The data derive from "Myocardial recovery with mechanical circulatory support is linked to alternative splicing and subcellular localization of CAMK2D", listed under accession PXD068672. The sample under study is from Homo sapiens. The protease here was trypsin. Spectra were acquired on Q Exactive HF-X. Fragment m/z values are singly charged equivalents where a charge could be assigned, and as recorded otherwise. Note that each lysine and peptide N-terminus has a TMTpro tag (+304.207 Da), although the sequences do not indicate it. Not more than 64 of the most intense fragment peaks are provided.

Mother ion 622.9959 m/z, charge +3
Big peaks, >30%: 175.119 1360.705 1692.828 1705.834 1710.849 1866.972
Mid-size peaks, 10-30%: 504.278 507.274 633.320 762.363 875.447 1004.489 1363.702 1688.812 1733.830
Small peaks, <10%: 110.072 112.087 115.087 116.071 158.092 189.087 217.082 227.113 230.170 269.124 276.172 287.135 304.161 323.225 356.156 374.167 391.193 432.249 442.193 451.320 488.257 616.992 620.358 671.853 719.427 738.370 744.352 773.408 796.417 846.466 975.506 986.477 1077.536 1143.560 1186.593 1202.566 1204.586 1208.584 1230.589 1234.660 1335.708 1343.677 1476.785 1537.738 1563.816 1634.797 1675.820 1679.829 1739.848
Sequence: SDLSRELEEISER
Conf.: high
Intensity explained: 58%
Cleavages seen: 11 of 12
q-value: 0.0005
Neutral mass: 1865.966 Da
Order taken from the database: S4-R5
Ion assignments: precursor (1866.972) | y11 (1360.705) | y1 (175.119) | b9 (1363.702) | b2 (507.274) | y5 (633.320) | y4 (504.278) | y8 (1004.489) | y7 (875.447) | y6 (762.363) | b8 (1234.660) | a9 (1335.708) | y1-NH3 (158.092) | b3 (620.358) | y3-NH3 (374.167) | Imm-R-NH3 (112.087) | y10-NH3 (1230.589) | y3 (391.193) | y8-H2O (986.477) | internal-SE (217.082) | b6-NH3 (975.506) | y11-H2O²⁺ (671.853) | b12-NH3 (1675.820) | b11 (1563.816) | internal-SE-CO (189.087) | b10 (1476.785) | precursor-H2O³⁺ (616.992) | y9-NH3 (1143.560) | y12²⁺ (738.370) | y6-H2O (744.352) | b11-H2O²⁺ (773.408) | b6-NH3²⁺ (488.257) | y2-NH3 (287.135) | b5²⁺ (432.249) | y11-NH3 (1343.677) | b5-NH3 (846.466) | y2 (304.161)